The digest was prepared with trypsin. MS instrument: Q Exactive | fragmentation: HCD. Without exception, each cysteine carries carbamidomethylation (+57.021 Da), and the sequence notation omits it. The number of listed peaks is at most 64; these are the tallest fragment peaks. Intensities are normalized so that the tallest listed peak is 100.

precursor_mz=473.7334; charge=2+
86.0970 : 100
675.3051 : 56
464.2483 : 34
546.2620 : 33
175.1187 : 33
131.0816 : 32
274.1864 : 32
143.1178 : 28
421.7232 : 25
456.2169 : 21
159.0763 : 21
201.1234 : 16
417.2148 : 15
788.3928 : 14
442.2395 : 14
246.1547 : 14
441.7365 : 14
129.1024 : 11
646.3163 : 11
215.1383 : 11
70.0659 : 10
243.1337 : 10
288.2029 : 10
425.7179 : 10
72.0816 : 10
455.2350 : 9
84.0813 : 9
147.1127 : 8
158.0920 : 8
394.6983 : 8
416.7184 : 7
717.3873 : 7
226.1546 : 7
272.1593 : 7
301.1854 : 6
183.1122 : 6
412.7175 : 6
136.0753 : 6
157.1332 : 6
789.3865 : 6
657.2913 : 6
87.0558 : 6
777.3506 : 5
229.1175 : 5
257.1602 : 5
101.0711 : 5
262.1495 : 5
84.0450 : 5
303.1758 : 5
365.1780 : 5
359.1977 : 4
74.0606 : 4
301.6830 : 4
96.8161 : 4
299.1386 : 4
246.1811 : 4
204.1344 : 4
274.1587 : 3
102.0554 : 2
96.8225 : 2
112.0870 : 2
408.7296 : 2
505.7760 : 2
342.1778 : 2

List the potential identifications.
SAIEENGAR, secure

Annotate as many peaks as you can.
84.0450 -> E-H2O immonium, 86.0970 -> L/I immonium, 87.0558 -> N immonium, 102.0554 -> E immonium, 112.0870 -> R-NH3 immonium, 131.0816 -> a2, 158.0920 -> y1-NH3, 159.0763 -> b2, 175.1187 -> y1, 215.1383 -> int. IE-CO, 243.1337 -> int. IE, 246.1547 -> y2, 272.1593 -> b3, 303.1758 -> y3, 394.6983 -> y7++, 417.2148 -> y4, 546.2620 -> y5, 657.2913 -> y6-H2O, 675.3051 -> y6, 788.3928 -> y7